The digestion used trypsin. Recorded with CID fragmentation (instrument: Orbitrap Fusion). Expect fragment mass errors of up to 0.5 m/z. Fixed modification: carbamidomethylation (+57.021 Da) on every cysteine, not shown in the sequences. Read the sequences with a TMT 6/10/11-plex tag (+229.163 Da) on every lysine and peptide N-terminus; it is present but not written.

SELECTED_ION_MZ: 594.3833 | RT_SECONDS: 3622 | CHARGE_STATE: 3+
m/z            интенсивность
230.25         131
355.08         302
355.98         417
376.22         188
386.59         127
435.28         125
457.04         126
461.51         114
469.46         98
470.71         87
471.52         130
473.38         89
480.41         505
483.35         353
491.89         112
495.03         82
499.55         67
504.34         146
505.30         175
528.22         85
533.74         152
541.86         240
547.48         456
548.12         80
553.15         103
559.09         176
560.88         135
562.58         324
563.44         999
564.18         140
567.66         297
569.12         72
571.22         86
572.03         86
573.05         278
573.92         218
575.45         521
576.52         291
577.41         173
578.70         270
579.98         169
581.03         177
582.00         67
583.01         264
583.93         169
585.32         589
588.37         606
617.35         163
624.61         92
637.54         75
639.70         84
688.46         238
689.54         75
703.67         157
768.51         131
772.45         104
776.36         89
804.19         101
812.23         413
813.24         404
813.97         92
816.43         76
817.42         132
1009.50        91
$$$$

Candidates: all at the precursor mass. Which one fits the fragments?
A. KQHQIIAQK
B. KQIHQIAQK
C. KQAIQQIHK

It's B: KQIHQIAQK. For the b and y ions, the match counts are 8 for A, 10 for B and 4 for C.

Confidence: very strong, 98%
Explained peaks: y1 at 376.22; b4^2+ at 483.35; y2 at 504.34; y7^2+ at 533.74; b5^2+ at 547.48; y3 at 575.45; precursor-H2O^3+ at 588.37; b7^2+ at 639.70; y4 at 688.46; y4 M+1 at 689.54; b8^2+ at 703.67; y5 at 816.43